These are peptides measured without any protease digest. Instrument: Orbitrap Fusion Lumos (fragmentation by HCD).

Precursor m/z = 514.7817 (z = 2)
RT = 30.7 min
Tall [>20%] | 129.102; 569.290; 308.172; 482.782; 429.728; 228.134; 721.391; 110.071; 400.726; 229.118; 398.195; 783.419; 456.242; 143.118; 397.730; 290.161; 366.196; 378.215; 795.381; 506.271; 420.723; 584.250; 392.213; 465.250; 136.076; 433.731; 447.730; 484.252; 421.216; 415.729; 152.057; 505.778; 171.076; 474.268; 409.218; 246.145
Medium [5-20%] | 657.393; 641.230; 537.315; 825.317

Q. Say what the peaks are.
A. [(246.145, "y2 +QV"), (721.391, "y6"), (429.728, "y7 2+ +H"), (308.172, "b3 +GLH"), (409.218, "b4 +T"), (537.315, "b5 +K"), (783.419, "b7 +M[Oxidation]V"), (392.213, "b7 2+"), (456.242, "b8 2+ +Q"), (228.134, "y2-H2O"), (229.118, "y2-NH3"), (657.393, "y6-CH4SO"), (397.730, "y7-CH4SO 2+"), (420.723, "y7-H2O 2+"), (421.216, "y7-NH3 2+"), (290.161, "b3-H2O"), (447.730, "b8-NH3 2+"), (143.118, "a2"), (482.782, "parent-CH4SO 2+"), (505.778, "parent-H2O 2+"), (506.271, "parent-NH3 2+"), (110.071, "immonium H")]

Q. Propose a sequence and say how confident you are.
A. GLHTKM[Oxidation]VQV
Match confidence: almost certain, 99%

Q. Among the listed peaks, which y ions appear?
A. y2, y6 and y7.

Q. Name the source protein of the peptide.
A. Xanthine dehydrogenase/oxidase (XDH, P47989), residues 1042 to 1050.